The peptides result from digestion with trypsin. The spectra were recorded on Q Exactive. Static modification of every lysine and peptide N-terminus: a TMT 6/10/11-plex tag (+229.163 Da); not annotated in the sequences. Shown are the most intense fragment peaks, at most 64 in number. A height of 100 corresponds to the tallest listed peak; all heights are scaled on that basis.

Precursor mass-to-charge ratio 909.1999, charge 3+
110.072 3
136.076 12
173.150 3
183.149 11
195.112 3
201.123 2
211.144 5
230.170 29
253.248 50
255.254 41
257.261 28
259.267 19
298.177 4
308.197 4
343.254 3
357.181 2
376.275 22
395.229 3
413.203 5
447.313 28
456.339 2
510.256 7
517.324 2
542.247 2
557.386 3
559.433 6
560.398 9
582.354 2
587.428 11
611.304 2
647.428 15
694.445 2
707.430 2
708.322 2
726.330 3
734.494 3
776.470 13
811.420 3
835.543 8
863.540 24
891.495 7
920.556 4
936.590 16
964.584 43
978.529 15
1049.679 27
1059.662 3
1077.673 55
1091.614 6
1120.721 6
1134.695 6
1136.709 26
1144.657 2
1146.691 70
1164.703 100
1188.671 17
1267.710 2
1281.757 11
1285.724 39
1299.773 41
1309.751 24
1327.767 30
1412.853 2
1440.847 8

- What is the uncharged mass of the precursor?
  Using (m/z − 1.00728) × 3, the mass is 2724.578 Da.

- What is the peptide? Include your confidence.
  KFETLSYLPPLSDESIAK
Confidence: good

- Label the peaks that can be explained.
  * 136.076 = imm(Y)
* 183.149 = int LP-CO
* 195.112 = int PP
* 201.123 = int LS
* 211.144 = int LP
* 230.170 = intact tag
* 298.177 = int PLS
* 308.197 = int LPP
* 376.275 = y1
* 395.229 = int PPLS
* 413.203 = int PLSD
* 447.313 = y2
* 510.256 = int PPLSD
* 542.247 = int PLSDE
* 559.433 = a1
* 560.398 = y3
* 587.428 = b1
* 647.428 = y4
* 734.494 = b2
* 776.470 = y5
* 835.543 = a3
* 863.540 = b3
* 891.495 = y6
* 936.590 = a4
* 964.584 = b4
* 978.529 = y7
* 1049.679 = a5
* 1059.662 = b5-H2O
* 1077.673 = b5
* 1091.614 = y8
* 1136.709 = a6
* 1146.691 = b6-H2O
* 1164.703 = b6
* 1188.671 = y9
* 1267.710 = y10-H2O
* 1285.724 = y10
* 1299.773 = a7
* 1309.751 = b7-H2O
* 1327.767 = b7
* 1412.853 = a8
* 1440.847 = b8

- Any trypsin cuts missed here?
  1, after K1.

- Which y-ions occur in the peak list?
  y1, y2, y3, y4, y5, y6, y7, y8, y9 and y10.

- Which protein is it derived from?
  Ribulose bisphosphate carboxylase small subunit (KIW84_040443, A0A9D4X7I8, Pisum sativum), residues 77 to 94.